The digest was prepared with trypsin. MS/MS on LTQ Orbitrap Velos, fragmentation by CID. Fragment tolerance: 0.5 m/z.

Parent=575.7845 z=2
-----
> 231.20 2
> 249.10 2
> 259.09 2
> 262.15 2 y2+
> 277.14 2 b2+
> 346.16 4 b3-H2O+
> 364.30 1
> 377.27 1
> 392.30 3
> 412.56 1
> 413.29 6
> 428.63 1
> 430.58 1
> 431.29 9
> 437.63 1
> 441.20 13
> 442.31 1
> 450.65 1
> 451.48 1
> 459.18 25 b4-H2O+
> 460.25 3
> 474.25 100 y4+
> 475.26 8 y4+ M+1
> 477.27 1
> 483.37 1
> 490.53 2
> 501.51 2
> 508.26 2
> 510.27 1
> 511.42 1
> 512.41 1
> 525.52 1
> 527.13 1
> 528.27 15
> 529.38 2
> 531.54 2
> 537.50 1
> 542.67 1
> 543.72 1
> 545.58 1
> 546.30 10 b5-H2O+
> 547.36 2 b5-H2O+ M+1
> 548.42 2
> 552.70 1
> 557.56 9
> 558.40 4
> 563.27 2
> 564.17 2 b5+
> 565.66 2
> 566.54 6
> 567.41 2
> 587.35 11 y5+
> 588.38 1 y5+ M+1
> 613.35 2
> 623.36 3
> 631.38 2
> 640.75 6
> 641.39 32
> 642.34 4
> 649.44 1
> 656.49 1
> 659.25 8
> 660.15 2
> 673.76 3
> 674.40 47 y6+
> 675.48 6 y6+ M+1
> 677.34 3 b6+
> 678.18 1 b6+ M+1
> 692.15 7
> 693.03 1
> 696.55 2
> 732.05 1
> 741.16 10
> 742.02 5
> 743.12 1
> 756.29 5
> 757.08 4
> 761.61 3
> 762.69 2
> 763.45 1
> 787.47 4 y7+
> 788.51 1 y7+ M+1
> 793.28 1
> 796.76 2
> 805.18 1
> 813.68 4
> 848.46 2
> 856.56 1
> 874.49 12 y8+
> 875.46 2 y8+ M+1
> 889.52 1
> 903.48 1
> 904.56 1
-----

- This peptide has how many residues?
  10 residues in total.

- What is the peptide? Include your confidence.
  EFSISIPDDK - 99%

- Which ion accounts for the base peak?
  The signal at m/z 474.25 corresponds to y4+, namely the last 4 residues (PDDK), charge 1+.

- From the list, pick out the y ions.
  y2, y4, y5, y6, y7 and y8.

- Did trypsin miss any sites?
  Missed sites: 0.

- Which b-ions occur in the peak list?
  b2, b5 and b6.